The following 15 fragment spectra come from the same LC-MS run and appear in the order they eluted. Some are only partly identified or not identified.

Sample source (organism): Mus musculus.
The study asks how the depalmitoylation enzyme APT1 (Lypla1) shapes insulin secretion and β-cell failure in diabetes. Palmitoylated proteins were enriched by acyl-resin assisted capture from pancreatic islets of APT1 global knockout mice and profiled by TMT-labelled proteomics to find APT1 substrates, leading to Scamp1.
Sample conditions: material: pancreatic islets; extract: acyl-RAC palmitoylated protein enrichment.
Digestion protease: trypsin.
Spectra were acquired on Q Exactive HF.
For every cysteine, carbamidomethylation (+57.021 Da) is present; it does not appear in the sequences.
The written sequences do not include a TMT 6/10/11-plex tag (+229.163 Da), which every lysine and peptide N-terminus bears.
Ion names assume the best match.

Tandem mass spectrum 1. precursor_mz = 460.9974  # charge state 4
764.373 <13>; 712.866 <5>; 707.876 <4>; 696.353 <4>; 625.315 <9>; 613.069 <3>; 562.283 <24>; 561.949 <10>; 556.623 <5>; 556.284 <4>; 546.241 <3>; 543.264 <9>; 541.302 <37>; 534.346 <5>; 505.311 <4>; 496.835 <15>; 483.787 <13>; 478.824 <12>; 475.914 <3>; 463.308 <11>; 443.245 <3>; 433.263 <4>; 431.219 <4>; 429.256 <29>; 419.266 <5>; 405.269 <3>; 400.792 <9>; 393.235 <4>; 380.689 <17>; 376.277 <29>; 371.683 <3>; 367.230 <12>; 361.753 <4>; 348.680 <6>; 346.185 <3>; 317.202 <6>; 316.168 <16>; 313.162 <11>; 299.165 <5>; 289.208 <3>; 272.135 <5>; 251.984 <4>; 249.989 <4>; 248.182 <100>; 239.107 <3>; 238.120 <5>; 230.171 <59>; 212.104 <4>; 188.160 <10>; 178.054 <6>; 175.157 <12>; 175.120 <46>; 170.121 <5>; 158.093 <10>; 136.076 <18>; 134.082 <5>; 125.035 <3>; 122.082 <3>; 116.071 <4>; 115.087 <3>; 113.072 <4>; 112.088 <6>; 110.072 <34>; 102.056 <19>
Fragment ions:
* 102.056 = immonium E
* 112.088 = immonium R-NH3
* 136.076 = immonium Y
* 158.093 = y1-NH3
* 175.120 = y1
* 230.171 = cleaved tag
* 272.135 = y2-H2O
* 316.168 = y5 2+
* 371.683 = y6-H2O 2+
* 380.689 = y6 2+
* 393.235 = b1
* 419.266 = b3 2+
* 483.787 = b4 2+
* 541.302 = b5 2+
* 543.264 = y4-NH3
* 546.241 = y9 2+
* 556.284 = b10 3+
* 556.623 = b10 3+ M+1
Proposed peptides:
* YKSEDEANRDR, probability 85%
* anything else, probability 15%
Monoisotopic mass: 1839.9481 Da; Precursor mass error: +6.7 ppm; Cleavages seen: 7 of 10; Order taken from the database: A7-D10

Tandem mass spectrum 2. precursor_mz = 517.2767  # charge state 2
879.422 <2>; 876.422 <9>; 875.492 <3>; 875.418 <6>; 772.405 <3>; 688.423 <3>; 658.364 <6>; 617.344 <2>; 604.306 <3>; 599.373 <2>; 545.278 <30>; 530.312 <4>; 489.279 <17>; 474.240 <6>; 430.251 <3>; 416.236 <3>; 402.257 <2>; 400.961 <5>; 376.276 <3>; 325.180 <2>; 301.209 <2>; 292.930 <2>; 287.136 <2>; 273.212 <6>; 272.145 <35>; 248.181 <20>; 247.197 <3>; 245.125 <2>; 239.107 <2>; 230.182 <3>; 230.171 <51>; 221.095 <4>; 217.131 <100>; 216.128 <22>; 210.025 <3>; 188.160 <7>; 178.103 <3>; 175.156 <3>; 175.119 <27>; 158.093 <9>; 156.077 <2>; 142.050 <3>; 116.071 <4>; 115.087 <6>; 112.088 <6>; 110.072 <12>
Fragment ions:
* 112.088 = immonium R-NH3
* 158.093 = y1-NH3
* 175.119 = y1
* 230.171 = cleaved tag
* 245.125 = y2-NH3
* 273.212 = a1
* 301.209 = b1
* 402.257 = a2
* 430.251 = b2
* 489.279 = y4
* 545.278 = b3
* 604.306 = y5
* 658.364 = b4
* 772.405 = b5
Proposed peptides:
* AEDLNSR, probability 90%
Monoisotopic mass: 1032.5403 Da; Precursor mass error: -1.4 ppm; Cleavages seen: 6 of 6; Order taken from the database: none

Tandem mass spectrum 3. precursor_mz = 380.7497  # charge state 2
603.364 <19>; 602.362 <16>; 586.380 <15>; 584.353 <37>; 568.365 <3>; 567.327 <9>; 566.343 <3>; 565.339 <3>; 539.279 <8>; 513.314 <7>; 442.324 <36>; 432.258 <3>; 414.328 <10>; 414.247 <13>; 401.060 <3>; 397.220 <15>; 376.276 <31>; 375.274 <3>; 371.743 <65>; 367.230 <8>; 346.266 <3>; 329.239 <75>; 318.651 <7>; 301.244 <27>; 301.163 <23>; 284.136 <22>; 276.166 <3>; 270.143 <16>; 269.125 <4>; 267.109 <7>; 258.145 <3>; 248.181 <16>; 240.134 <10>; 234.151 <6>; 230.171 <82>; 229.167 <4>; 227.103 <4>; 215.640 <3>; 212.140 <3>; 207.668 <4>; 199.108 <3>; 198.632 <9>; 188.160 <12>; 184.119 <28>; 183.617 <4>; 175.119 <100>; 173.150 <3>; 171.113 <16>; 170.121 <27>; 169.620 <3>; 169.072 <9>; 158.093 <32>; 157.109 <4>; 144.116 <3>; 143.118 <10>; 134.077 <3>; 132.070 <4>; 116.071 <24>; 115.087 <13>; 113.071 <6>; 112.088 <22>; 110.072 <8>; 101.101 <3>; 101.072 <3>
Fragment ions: none
Proposed peptides: unknown

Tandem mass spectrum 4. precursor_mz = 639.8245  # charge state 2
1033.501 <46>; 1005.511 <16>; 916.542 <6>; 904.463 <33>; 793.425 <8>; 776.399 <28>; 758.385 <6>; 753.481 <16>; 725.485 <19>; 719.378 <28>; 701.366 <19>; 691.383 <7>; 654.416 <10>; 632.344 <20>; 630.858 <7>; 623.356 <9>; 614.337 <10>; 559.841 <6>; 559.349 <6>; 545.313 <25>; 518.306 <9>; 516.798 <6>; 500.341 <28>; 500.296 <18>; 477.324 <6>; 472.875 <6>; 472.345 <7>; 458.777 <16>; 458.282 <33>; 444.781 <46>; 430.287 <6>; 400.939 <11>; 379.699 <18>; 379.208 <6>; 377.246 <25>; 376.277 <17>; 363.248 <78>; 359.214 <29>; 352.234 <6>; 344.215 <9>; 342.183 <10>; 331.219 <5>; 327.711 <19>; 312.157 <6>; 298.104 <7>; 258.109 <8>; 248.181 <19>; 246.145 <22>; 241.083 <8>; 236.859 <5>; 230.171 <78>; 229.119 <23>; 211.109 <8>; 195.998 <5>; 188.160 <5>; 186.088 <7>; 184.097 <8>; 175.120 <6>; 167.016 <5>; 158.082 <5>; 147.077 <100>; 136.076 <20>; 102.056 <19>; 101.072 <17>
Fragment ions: none
Proposed peptides: no confident match

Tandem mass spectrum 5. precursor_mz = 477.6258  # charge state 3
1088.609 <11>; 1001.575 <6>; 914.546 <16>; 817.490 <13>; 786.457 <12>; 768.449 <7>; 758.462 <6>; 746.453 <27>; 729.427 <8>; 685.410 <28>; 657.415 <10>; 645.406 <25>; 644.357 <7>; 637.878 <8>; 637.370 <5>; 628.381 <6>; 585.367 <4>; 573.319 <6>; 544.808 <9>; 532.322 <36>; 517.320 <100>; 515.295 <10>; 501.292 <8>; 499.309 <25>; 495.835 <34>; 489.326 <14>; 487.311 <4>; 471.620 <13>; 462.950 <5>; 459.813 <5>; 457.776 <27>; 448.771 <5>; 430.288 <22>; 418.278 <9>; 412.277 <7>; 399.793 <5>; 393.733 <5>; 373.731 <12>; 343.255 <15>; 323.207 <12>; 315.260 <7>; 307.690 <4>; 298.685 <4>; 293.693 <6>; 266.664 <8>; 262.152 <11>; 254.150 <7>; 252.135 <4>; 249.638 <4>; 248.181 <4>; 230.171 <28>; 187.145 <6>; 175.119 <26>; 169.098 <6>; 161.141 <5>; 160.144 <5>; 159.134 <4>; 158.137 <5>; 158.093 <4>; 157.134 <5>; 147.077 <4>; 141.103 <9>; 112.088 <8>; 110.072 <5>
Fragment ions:
* 141.103 = int PA-CO
* 169.098 = int PA
* 230.171 = cleaved tag
* 315.260 = a1
* 343.255 = b1
* 373.731 = y5 2+
* 412.277 = b2-H2O
* 430.288 = b2
* 448.771 = y7-H2O 2+
* 457.776 = y7 2+
* 471.620 = p-H2O 3+
* 489.326 = a3
* 499.309 = b3-H2O
* 501.292 = y8 2+
* 517.320 = b3
* 544.808 = y9 2+
* 685.410 = b5
* 729.427 = y5-NH3
* 746.453 = y5
* 817.490 = y6
* 914.546 = y7
* 1001.575 = y8
* 1088.609 = y9
Proposed peptides:
* LSSPADAIAK, probability 35%
* anything else, probability 65%

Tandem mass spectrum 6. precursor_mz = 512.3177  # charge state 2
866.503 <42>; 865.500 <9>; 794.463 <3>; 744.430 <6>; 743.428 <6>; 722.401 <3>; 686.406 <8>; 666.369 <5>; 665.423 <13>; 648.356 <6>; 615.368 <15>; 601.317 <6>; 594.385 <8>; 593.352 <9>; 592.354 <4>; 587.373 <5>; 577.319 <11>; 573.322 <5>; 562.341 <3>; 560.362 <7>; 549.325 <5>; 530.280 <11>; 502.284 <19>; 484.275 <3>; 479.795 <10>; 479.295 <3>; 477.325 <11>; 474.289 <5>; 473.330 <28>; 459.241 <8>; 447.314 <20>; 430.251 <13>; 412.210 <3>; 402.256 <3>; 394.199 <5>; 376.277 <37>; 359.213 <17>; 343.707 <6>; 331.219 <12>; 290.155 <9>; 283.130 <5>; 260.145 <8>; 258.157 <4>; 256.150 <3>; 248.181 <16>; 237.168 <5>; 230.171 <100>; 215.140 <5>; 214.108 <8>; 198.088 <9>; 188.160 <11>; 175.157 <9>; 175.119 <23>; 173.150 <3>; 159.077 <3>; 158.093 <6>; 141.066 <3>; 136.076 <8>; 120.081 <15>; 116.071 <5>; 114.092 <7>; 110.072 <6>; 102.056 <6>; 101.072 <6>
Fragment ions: none
Proposed peptides: none found
Seems to contain ions of: GAGSIAGASASPK (3+), giving y1 376.277, y2 473.330, b4 502.284, y3 560.362, b5 615.368, b6 686.406, b7 743.428

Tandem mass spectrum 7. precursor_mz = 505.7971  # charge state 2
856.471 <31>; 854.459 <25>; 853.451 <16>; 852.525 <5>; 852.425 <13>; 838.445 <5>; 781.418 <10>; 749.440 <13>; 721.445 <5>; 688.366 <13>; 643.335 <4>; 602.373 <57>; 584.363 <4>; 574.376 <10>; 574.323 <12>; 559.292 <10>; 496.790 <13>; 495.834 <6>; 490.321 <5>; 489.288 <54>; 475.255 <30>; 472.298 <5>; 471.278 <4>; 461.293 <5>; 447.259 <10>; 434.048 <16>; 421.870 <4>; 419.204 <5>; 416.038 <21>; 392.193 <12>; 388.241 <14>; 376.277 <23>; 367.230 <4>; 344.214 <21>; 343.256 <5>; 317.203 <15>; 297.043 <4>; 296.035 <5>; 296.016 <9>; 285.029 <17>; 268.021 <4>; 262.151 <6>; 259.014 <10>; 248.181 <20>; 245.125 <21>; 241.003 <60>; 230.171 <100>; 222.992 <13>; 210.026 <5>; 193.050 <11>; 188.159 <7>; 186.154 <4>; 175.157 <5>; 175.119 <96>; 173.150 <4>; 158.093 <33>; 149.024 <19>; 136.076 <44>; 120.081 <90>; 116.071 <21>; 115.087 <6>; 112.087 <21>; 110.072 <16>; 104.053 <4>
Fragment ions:
* 112.087 = immonium R-NH3
* 120.081 = immonium F
* 158.093 = y1-NH3
* 175.119 = y1
* 230.171 = cleaved tag
* 245.125 = y2-NH3
* 262.151 = y2
* 317.203 = b1
* 388.241 = b2
* 392.193 = y3-NH3
* 461.293 = a3
* 471.278 = b3-H2O
* 489.288 = b3
* 496.790 = p-H2O 2+
* 574.376 = a4
* 584.363 = b4-H2O
* 602.373 = b4
* 721.445 = a5
* 749.440 = b5
Proposed peptides:
* SATLFSR, probability 80%
* anything else, probability 20%

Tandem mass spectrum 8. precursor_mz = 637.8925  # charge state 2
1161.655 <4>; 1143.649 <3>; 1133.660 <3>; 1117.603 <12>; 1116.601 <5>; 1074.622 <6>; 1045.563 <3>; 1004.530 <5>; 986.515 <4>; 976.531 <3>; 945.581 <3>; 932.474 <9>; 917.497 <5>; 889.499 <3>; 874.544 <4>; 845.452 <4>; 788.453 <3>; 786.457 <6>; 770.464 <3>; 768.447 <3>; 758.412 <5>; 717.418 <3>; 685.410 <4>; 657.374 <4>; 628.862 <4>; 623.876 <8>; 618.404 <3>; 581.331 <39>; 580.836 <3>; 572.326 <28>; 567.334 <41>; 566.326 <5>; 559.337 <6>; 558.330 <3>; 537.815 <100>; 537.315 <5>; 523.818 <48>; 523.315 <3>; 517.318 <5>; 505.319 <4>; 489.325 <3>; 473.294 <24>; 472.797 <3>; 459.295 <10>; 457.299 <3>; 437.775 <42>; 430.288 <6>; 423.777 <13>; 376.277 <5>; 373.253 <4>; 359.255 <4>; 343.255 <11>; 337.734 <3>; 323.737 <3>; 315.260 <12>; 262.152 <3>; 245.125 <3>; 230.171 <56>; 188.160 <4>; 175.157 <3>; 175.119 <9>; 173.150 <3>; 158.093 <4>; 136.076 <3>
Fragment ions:
* 230.171 = cleaved tag
* 315.260 = a1
* 343.255 = b1
* 376.277 = y1
* 457.299 = b2
* 505.319 = y2
* 618.404 = y3
* 657.374 = b4
* 770.464 = b5
Proposed peptides:
* INAEIEK, probability 35%
* anything else, probability 65%
Likely interfering peptide: LSSPATLNSR (2+), giving y1 175.119, y2 262.152, b2 430.288, b3 517.318, b5 685.410, b6 786.457, y8 845.452

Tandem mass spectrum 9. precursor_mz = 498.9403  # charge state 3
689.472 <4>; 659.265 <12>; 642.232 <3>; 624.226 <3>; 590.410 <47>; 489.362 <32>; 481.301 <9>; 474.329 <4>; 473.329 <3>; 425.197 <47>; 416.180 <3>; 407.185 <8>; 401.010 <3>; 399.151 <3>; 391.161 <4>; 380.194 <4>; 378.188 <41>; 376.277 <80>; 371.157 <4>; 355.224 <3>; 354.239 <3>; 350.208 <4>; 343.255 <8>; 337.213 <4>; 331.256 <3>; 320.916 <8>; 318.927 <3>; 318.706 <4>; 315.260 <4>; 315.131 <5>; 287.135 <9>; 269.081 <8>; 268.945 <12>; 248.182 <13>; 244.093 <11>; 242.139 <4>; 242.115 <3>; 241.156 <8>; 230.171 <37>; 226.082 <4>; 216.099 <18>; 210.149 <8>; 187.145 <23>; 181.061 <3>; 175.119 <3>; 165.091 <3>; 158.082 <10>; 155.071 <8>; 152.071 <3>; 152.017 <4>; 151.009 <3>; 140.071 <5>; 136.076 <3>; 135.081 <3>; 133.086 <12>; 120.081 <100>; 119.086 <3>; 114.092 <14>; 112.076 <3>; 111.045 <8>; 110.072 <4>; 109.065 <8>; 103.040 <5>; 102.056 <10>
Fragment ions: none
Proposed peptides: not identified

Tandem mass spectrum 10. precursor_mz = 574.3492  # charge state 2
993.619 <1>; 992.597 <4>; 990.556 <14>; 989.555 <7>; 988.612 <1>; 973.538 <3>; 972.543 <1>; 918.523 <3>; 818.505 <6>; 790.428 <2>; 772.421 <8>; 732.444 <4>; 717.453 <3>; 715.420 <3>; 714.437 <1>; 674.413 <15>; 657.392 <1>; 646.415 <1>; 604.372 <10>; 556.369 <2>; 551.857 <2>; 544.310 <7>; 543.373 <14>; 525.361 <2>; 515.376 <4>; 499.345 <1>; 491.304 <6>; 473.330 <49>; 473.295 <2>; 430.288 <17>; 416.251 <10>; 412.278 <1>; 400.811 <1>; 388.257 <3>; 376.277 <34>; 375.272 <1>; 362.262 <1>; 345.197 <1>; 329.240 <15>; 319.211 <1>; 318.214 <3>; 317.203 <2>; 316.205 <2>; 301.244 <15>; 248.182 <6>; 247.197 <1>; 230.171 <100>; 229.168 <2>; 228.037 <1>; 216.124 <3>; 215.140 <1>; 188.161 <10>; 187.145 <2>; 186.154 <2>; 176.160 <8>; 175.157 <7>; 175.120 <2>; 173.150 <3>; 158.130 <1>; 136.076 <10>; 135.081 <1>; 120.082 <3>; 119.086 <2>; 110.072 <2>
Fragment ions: none
Proposed peptides: not identified

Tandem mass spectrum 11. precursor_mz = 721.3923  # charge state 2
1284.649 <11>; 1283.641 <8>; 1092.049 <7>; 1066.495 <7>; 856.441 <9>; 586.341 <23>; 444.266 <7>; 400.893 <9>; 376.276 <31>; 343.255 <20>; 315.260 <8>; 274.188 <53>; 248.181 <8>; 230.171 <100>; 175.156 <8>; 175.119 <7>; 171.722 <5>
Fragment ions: none
Proposed peptides: unidentified

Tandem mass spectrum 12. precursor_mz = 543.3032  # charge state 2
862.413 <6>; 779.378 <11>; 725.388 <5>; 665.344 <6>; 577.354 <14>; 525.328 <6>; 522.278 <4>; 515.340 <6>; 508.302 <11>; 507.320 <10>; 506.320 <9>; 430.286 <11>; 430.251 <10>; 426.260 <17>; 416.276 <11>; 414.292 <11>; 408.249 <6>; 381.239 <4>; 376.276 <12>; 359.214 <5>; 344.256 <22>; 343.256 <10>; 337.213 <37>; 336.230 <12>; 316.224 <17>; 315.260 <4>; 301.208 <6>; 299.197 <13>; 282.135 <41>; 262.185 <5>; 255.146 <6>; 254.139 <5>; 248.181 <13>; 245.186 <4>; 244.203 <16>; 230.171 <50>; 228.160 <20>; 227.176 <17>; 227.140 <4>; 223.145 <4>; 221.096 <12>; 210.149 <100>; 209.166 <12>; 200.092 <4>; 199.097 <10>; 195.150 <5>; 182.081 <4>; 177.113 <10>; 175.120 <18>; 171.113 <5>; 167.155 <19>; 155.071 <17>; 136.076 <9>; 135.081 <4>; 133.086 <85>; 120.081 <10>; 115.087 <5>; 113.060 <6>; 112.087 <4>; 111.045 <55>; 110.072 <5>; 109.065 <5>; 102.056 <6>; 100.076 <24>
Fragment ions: none
Proposed peptides: no peptide assigned

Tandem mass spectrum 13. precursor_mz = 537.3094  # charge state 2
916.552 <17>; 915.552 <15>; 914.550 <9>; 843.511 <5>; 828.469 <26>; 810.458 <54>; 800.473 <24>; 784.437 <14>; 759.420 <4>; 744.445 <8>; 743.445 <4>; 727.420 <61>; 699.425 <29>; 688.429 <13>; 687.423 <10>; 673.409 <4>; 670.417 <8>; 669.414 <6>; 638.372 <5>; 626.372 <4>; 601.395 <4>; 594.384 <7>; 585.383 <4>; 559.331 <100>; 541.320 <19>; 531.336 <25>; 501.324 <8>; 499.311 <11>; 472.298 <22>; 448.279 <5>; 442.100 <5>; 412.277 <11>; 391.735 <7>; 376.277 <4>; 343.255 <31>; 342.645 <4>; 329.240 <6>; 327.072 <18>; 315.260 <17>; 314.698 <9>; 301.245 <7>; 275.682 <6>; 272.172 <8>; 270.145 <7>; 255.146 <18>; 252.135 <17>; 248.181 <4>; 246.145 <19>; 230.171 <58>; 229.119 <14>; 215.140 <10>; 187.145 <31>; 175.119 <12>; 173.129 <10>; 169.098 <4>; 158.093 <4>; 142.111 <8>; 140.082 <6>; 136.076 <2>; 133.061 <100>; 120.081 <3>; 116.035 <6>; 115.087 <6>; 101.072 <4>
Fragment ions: none
Proposed peptides: no confident match

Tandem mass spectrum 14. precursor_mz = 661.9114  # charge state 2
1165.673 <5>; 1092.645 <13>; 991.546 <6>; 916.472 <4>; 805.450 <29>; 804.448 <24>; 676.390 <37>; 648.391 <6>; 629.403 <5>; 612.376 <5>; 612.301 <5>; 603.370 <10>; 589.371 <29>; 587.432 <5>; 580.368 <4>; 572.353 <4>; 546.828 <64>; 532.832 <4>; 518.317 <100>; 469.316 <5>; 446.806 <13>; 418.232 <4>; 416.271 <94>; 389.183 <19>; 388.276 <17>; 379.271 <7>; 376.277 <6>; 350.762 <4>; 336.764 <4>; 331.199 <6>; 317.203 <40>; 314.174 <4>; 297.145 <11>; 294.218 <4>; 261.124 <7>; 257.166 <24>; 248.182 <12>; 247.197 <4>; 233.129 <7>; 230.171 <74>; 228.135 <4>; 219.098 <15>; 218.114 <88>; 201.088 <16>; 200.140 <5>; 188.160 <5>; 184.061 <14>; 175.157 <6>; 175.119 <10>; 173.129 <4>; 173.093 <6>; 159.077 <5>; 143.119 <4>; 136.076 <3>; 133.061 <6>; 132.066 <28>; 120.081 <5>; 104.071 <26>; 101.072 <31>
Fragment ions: none
Proposed peptides: unknown

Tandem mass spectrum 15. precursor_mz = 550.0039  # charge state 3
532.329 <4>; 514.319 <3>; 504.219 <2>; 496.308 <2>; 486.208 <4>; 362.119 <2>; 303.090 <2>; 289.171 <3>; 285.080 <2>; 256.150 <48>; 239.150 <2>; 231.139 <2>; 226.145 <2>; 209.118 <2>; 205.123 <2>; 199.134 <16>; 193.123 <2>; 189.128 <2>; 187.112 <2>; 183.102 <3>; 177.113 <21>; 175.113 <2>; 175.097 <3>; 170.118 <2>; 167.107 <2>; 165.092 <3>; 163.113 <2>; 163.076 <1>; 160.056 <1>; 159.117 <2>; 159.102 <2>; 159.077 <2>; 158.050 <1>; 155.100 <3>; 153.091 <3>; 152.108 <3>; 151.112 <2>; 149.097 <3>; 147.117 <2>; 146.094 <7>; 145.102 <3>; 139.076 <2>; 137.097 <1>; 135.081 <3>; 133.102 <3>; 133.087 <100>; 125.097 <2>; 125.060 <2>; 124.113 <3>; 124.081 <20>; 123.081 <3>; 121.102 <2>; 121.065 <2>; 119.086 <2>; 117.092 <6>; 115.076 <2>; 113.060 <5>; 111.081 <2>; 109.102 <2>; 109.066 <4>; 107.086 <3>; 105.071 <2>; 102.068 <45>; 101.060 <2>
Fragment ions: none
Proposed peptides: none found